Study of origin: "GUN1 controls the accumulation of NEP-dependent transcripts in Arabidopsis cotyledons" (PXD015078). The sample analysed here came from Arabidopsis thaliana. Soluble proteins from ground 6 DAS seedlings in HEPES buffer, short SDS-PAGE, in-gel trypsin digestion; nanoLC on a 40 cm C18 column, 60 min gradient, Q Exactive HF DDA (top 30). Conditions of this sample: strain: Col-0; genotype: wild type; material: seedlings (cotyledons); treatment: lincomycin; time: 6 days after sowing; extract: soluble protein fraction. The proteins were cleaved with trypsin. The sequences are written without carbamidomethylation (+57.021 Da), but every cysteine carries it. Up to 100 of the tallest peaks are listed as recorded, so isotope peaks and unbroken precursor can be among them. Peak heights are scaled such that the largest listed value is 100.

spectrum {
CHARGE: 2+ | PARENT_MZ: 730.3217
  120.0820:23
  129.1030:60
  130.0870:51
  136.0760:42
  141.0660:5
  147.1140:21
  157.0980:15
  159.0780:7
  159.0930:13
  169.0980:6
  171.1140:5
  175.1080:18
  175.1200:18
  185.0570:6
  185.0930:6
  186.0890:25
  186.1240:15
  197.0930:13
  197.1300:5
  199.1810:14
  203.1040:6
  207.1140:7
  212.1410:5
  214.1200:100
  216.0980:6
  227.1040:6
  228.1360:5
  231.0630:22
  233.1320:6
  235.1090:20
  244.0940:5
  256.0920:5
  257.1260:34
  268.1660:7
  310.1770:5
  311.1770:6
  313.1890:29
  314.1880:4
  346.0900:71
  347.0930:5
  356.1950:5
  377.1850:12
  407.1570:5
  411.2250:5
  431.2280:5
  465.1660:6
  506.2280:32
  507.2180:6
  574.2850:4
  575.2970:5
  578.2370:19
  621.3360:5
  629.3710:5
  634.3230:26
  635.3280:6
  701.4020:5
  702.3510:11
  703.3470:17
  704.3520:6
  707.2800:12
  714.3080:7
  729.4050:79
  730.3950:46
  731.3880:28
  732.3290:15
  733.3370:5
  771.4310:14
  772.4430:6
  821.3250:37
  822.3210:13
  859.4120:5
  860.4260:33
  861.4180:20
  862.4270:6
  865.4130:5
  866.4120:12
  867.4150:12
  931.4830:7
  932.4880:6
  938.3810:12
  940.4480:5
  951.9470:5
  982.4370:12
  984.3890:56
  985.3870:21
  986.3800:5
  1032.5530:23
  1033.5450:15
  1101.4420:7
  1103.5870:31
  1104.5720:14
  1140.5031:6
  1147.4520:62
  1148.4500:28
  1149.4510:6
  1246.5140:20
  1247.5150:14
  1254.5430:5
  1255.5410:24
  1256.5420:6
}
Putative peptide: VNVYYNEAS[Formyl]CGR (fairly high, 85%)
Molecular formula: C61H90N18O22S
Mass error: +6.2 ppm
Share of listed intensity explained: 32%
Bond coverage: 7 of 11
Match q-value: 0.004
Observed mass: 1458.629 Da
Fragment ions: imm(Y) (136.0760) | y1+ (175.1200) | a2+ (186.1240) | b2-NH3+ (197.0930) | b2+ (214.1200) | b3+ (313.1890) | internal NVY (377.1850) | internal YNE (407.1570) | y5+ (578.2370) | y6+ (707.2800) | y7+ (821.3250) | y7+ iso1 (822.3210) | y8+ (984.3890) | y8+ iso1 (985.3870) | y9+ (1147.4520) | y9+ iso1 (1148.4500) | y9+ iso2 (1149.4510) | y10+ (1246.5140) | y10+ iso1 (1247.5150)